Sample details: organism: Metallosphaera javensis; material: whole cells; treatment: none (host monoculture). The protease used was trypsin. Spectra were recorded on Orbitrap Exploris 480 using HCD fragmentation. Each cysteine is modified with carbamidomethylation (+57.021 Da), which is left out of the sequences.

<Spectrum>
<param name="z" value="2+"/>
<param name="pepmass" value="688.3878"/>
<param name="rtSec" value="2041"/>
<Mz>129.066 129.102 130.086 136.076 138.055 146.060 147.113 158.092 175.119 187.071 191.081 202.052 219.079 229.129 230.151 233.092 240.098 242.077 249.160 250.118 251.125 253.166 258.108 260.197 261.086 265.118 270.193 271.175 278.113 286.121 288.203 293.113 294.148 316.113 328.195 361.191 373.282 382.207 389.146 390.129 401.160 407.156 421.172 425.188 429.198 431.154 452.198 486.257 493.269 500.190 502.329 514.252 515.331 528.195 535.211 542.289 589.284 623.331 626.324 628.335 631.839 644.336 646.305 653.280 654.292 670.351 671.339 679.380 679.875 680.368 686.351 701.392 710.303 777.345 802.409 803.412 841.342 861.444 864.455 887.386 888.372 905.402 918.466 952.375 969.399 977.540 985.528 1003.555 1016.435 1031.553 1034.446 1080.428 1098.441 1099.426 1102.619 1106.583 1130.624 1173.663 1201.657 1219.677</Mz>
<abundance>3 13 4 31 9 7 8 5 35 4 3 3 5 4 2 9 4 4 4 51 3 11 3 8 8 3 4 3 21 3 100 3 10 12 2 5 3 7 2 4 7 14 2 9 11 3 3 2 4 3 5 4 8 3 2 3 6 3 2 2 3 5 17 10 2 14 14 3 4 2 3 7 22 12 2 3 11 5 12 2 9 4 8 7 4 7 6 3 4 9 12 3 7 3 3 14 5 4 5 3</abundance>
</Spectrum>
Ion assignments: 175.119 y1; 515.331 y5; 701.392 y7; 864.455 y8; 977.540 y9; 1106.583 y10; 631.839 y11^2; 270.193 b2; 861.444 b7; 918.466 b8; 1031.553 b9; 1130.624 b10; 1201.657 b11; 158.092 y1-17; 229.129 y2-17; 328.195 y3-17; 623.331 y11-17^2; 253.166 b2-17; 382.207 b3-17; 1003.555 a9; 1102.619 a10; 1173.663 a11; 679.380 precursor-18^2; 679.875 precursor-17^2; 136.076 imm. Y
Peptide call: LREIYGEGIVAR
Est. probability: 99%
Other candidates: none in contention
Mods: none
Mass error: -0.7 ppm
Matched intensity: 25%
Order taken from the database: G6-E7
Likely co-fragmented peptide: NYEQMGPMMM(+15.99)K, charge 2, m/z 688.28; its peaks: 147.113 y1; 278.113 b2; 294.148 y2; 407.156 b3; 425.188 y3; 535.211 b4; 653.280 y5; 710.303 y6; 841.342 y7; 969.399 y8; 1098.441 y9